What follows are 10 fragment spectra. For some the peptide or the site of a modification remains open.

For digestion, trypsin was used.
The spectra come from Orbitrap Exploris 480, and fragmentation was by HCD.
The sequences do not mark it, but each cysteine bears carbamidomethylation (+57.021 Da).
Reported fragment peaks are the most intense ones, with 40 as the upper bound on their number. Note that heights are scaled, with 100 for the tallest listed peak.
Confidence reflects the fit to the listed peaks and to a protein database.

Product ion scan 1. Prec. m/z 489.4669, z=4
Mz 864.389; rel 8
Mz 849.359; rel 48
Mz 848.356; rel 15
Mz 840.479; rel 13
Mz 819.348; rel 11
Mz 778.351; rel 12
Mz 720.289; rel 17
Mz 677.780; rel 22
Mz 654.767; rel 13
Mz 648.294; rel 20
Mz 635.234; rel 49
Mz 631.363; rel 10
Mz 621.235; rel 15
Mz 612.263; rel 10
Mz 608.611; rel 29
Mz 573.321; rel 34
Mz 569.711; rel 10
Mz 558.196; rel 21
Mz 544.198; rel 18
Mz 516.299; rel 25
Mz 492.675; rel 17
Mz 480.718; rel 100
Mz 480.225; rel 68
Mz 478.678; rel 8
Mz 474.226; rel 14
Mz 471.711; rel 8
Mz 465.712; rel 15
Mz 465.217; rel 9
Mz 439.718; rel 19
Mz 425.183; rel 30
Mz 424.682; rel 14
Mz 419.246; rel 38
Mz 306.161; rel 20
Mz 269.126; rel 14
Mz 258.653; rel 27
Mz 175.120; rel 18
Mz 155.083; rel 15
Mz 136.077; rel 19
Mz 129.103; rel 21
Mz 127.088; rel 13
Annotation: y1+ +R 175.12; y2+ +M 306.16; y3+ +L 419.25; y4+ +P 516.30; y4++ 258.65; y5+ +G 573.32; y8+ +PGI 840.48; y12++ 648.29; y14++ +PY 778.35; PGN internal 269.13; Imm-Y 136.08
Peptide: MPGNPYSSNEPGIGPLMR with a calcium ion in place of two protons (+37.947 Da); the site is not settled
Certainty: 0.40
Next best: none in contention

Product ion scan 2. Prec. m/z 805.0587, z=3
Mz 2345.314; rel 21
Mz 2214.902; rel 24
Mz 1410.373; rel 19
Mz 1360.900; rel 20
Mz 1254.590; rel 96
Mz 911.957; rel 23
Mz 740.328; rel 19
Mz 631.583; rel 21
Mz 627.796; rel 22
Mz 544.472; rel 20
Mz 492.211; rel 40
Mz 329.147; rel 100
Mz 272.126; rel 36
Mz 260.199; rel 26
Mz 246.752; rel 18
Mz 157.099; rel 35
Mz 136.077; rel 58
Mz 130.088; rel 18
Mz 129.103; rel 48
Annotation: y2+ +LK 260.20; y10+ 1254.59; y10++ 627.80; y16++ 911.96; b1+ +[Carbamyl]-L 157.10; b2+ +D 272.13; b3+ +G 329.15; b4+ +Y 492.21; y1-NH3+ 130.09; a1+ 129.10; Imm-Y 136.08
Peptide: [Carbamyl]-LDGYVLASSPIPHSDWNEELK
Certainty: 0.40
Next best: none in contention

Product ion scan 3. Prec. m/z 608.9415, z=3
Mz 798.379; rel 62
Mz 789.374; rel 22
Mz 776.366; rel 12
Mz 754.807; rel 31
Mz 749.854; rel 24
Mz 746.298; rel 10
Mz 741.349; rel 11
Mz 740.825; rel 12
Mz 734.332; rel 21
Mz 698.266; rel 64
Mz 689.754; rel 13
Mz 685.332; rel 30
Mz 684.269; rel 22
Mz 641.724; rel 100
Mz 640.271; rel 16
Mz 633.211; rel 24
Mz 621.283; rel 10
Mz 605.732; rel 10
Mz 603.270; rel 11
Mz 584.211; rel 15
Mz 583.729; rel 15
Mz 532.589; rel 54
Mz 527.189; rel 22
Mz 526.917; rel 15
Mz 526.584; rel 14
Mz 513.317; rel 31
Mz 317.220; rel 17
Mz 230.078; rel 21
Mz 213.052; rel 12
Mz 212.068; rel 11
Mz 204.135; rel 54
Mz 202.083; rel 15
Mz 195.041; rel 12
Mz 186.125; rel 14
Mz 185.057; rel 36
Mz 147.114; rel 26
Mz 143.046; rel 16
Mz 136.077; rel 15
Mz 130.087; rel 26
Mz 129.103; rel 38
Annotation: y1+ +K 147.11; y2+ +G 204.14; y3+ +I 317.22; y13++ 749.85; y14++ +P 798.38; y14+++ 532.59; b2+ +DN 230.08; y1-H2O+ 129.10; y1-NH3+ 130.09; y2-H2O+ 186.13; y14-H2O++ 789.37; b2-H2O+ 212.07; b2-NH3+ 213.05; a2+ 202.08; parent-NH3+++ 603.27
Peptide: DNPEATQQMNDLIIGK plus a calcium ion in place of two protons (+37.947 Da), site not determined
Certainty: 0.40
Next best: none in contention

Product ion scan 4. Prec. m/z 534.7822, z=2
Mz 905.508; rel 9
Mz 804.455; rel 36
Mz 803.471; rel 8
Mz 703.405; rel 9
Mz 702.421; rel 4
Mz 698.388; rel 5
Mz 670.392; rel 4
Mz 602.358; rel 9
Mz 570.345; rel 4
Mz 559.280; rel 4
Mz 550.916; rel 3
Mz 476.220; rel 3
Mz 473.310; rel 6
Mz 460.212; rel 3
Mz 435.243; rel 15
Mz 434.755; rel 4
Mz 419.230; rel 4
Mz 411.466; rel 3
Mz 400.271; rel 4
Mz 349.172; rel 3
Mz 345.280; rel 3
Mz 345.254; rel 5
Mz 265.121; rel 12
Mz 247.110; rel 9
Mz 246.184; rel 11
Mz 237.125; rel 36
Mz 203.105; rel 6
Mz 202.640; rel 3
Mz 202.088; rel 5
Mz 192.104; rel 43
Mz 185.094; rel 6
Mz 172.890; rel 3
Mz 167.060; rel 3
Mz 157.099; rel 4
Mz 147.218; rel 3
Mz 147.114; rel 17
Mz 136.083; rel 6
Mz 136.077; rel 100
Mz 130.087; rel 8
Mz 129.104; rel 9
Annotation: y1+ +K 147.11; y2+ +V 246.18; y3+ +V 345.25; y4+ +Q 473.31; y5+ +Q[Deamidated] 602.36; y6+ +T 703.41; y7+ +T 804.46; y8+ +T 905.51; b2+ +YT 265.12; y1-H2O+ 129.10; y1-NH3+ 130.09; b2-H2O+ 247.11; a2+ 237.13; TT-H2O internal 185.09; TT internal 203.11; TTQ[Deamidated]Q internal 460.21; Imm-Y 136.08
Peptide: YTTTQ[Deamidated]QVVK
Certainty: 0.95
Next best: YTTTQQ[Deamidated]VVK (prob. 0.05)

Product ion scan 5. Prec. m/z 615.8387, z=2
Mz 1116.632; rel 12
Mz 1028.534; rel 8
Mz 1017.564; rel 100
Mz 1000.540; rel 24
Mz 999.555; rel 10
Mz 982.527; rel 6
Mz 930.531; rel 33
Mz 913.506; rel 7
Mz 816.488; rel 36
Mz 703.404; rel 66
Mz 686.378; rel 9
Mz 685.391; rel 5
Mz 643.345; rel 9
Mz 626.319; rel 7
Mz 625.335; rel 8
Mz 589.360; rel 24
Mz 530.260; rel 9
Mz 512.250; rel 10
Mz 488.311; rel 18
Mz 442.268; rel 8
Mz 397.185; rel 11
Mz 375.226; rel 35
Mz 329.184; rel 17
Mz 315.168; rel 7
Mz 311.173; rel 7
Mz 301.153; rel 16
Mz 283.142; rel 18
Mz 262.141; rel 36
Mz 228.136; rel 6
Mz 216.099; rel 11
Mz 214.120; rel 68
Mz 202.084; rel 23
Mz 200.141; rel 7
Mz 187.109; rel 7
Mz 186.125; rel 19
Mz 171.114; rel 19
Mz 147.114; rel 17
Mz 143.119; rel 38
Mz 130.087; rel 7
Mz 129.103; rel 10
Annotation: y1+ +K 147.11; y2+ +D 262.14; y3+ +L 375.23; y4+ +L 488.31; y5+ +T 589.36; y6+ +N 703.40; y7+ +I 816.49; y8+ +N 930.53; y9+ +S 1017.56; y10+ +V 1116.63; b2+ +[Carbamyl]-AV 214.12; b3+ +S 301.15; y1-H2O+ 129.10; y1-NH3+ 130.09; y6-H2O+ 685.39; y6-NH3+ 686.38; y8-NH3+ 913.51; y9-H2O+ 999.56; y9-NH3+ 1000.54; b3-H2O+ 283.14; b4-H2O+ 397.19; a2+ 186.13; VS internal 187.11; NI-CO internal 200.14; SN internal 202.08; NT internal 216.10; NI internal 228.14; INT-H2O internal 311.17; SNI internal 315.17; INT internal 329.18; INTL internal 442.27
Peptide: [Carbamyl]-AVSNINTLLDK
Certainty: 0.85
Next best: none in contention

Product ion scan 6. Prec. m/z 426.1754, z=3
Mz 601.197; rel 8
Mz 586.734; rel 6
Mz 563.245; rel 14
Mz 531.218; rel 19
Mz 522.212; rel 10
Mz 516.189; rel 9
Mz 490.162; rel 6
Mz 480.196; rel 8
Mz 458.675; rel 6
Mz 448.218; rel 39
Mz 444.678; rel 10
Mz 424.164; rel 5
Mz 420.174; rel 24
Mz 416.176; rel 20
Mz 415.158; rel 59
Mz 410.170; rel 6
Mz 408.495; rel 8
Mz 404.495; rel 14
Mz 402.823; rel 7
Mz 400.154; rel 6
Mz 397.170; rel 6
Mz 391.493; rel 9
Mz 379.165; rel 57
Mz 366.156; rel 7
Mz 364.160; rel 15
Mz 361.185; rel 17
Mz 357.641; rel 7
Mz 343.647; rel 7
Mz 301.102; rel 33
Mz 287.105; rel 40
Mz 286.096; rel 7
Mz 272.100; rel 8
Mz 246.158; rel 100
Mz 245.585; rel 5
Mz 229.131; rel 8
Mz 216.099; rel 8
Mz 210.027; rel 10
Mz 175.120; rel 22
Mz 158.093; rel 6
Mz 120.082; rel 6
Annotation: y1+ +R 175.12; y2+ +A 246.16; y3+ +D 361.19; y4+ +S 448.22; y5+ +D[Cation:Ca] 601.20; y5++ 301.10; y6++ +L 357.64; y9++ +AFE 531.22; y10+++ +Q 397.17; b2+ +SQ 216.10; b5+ +AFE 563.25; y1-NH3+ 158.09; y2-NH3+ 229.13; y9-H2O++ 522.21; y10-NH3++ 586.73; parent-H2O+++ 420.17; Imm-F 120.08
Peptide: SQAFELDSDAR and a calcium ion in place of two protons (+37.947 Da), position not fixed by the fragments
Certainty: 0.90
Next best: none in contention

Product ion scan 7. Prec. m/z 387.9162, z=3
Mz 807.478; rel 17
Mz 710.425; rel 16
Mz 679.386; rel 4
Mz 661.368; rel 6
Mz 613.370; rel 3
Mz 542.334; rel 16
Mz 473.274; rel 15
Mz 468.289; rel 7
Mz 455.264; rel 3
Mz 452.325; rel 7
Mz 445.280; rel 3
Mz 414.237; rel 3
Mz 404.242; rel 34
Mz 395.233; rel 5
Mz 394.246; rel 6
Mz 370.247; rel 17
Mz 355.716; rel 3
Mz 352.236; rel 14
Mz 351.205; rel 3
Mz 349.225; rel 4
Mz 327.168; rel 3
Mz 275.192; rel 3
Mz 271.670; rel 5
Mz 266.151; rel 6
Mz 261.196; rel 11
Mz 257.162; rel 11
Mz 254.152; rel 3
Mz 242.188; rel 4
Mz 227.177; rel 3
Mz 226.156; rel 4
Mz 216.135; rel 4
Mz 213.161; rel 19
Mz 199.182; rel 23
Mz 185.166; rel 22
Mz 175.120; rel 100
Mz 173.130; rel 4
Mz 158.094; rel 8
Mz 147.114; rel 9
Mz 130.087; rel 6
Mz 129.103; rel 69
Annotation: y1+ +K 147.11; y4+ +T[Dehydrated]SK 445.28; y5+ +P 542.33; y5++ 271.67; y6+ +A 613.37; y7+ +P 710.43; y7++ 355.72; y8+ +P 807.48; y8++ 404.24; y9++ +K 468.29; b2+ +LI 227.18; b4+ +KP 452.33; b5++ +P 275.19; y1-H2O+ 129.10; y1-NH3+ 130.09; y8-H2O++ 395.23; a2+ 199.18; PPA internal 266.15; KPPA internal 394.25
Peptide: LIKPPAPT[Dehydrated]SKK
Certainty: 0.60
Next best: LIKPPAPTS[Dehydrated]KK (prob. 0.30)

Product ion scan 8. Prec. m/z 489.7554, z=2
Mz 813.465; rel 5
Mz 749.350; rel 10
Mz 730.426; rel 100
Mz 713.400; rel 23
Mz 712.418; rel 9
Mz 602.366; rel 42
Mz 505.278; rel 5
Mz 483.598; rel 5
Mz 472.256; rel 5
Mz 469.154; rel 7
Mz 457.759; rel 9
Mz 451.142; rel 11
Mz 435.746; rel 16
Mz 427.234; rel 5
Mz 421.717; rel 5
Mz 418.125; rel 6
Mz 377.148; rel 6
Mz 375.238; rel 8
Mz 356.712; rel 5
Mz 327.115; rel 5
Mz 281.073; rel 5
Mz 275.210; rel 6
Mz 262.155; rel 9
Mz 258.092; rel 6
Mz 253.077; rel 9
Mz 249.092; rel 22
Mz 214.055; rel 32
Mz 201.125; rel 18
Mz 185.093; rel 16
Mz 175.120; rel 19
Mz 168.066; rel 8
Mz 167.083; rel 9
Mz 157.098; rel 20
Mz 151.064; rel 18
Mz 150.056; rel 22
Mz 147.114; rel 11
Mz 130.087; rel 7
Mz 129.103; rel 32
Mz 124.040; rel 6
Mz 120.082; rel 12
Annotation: y1+ +R 175.12; y2+ +S 262.16; y3+ +L 375.24; y5+ +LN 602.37; y6+ +Q 730.43; b2+ +TM[Oxidation] 249.09; b3+ +Q 377.15; y4-NH3+ 472.26; y6-H2O+ 712.42; y6-NH3+ 713.40; y6-H2O++ 356.71; y7-CH4SO+ 813.47; b2-CH4SO+ 185.09; parent-CH4SO++ 457.76; LS internal 201.13
Peptide: TM[Oxidation]QLNLSR
Certainty: 0.99
Next best: none in contention

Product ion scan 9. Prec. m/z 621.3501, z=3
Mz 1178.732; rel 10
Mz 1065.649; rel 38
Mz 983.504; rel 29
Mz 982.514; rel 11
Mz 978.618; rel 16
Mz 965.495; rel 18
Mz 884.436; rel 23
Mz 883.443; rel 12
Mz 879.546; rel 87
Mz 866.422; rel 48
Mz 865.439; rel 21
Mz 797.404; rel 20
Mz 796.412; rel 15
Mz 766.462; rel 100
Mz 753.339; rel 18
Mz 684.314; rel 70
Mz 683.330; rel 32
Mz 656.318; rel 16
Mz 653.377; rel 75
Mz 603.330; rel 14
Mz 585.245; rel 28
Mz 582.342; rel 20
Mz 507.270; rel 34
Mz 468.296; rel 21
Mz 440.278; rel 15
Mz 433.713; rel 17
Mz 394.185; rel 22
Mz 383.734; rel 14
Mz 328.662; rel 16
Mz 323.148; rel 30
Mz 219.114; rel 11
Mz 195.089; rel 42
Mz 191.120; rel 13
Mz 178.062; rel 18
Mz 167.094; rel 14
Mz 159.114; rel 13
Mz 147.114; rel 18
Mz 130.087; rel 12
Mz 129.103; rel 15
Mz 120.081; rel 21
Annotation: y1+ +K 147.11; y4+ +HAI 468.30; y5+ +N 582.34; y6+ +A 653.38; y7+ +L 766.46; y7++ 383.73; y8+ +I 879.55; y8++ 440.28; y9+ +V 978.62; y10+ +S 1065.65; y11+ +L 1178.73; b2+ +GH 195.09; b6+ 585.25; b7+ +V 684.31; b8+ +L 797.40; b9+ +S 884.44; b10+ +V 983.50; y1-H2O+ 129.10; y1-NH3+ 130.09; b9-H2O+ 866.42; b9-H2O++ 433.71; b10-H2O+ 965.50; a2+ 167.09; a7+ 656.32; ANH internal 323.15; ANHA internal 394.19; Imm-F 120.08
Peptide: GHQ[Deamidated]GFGVLSVILANHAIK
Certainty: 0.35
Next best: GHQGFGVLSVILANHAIK with an M+1 precursor (prob. 0.35)

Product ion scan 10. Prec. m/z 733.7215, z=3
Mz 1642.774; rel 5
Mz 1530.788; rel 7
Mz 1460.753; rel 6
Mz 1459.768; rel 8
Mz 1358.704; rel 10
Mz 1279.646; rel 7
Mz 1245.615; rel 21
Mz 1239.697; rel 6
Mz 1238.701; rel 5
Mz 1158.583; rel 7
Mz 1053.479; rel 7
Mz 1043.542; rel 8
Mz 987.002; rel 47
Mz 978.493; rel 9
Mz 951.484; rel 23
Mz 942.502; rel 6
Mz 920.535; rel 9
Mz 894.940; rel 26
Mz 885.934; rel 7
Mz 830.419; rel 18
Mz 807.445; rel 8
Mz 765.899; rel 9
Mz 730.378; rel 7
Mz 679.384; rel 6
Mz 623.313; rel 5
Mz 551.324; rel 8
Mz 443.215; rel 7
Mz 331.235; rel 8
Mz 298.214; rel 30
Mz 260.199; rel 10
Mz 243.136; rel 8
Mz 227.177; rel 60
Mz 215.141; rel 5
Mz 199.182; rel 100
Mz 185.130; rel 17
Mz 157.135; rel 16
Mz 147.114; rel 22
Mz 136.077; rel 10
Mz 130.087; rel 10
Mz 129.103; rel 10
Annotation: y1+ +K 147.11; y2+ +L 260.20; y3+ +A 331.24; y5+ +GY 551.32; y6+ +Q 679.38; y7+ +Q 807.45; y10+ +TD[Cation:Na]L 1158.58; y11+ +S 1245.62; y11++ 623.31; y12+ +L 1358.70; y13++ +T 730.38; y14+ +A 1530.79; y14++ 765.90; y15++ +E 830.42; y16++ +E 894.94; y17++ +L 951.48; y18++ +A 987.00; y19++ +L 1043.54; b2+ +LL 227.18; b3+ +A 298.21; b12+ 1279.65; y1-H2O+ 129.10; y1-NH3+ 130.09; y16-H2O++ 885.93; y18-NH3++ 978.49; a2+ 199.18; LA-CO internal 157.14; LA internal 185.13; TL internal 215.14; LE internal 243.14; ALEE internal 443.22; Imm-Y 136.08
Peptide: LLALEEATLSTDLQQGYALK with a sodium ion in place of a proton (+21.982 Da); the site is not settled
Certainty: 0.90
Next best: none in contention